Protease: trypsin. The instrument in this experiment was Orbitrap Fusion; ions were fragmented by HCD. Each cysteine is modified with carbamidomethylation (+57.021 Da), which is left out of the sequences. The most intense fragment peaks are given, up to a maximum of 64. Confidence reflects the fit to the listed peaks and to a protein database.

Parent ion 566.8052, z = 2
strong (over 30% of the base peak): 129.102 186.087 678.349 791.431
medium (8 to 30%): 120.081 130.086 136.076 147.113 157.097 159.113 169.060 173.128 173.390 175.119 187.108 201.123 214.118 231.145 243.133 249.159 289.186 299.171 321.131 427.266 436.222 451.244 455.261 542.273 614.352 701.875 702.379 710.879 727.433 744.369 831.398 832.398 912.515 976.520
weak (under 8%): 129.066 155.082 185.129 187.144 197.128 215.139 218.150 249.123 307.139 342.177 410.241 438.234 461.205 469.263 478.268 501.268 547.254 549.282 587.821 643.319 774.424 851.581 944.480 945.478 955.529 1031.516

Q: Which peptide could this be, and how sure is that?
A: GVGQLIEM(ox)AAK
Confidence: 0.99

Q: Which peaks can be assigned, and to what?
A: {"129.102": "a2", "130.086": "y1-NH3", "147.113": "y1", "157.097": "b2", "186.087": "internal GQ", "201.123": "y2-NH3", "214.118": "b3", "215.139": "internal IE-CO", "218.150": "y2", "243.133": "internal IE", "289.186": "y3", "299.171": "internal GQL", "342.177": "b4", "427.266": "a5", "436.222": "y4", "438.234": "b5-NH3", "451.244": "y8-H2O^2+", "455.261": "b5", "461.205": "internal IEM(ox)A", "501.268": "y5-CH4SO", "547.254": "y5-H2O", "614.352": "y6-CH4SO", "678.349": "y6", "727.433": "y7-CH4SO", "791.431": "y7", "912.515": "y9-CH4SO", "976.520": "y9"}

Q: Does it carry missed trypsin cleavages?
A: Missed sites: 0.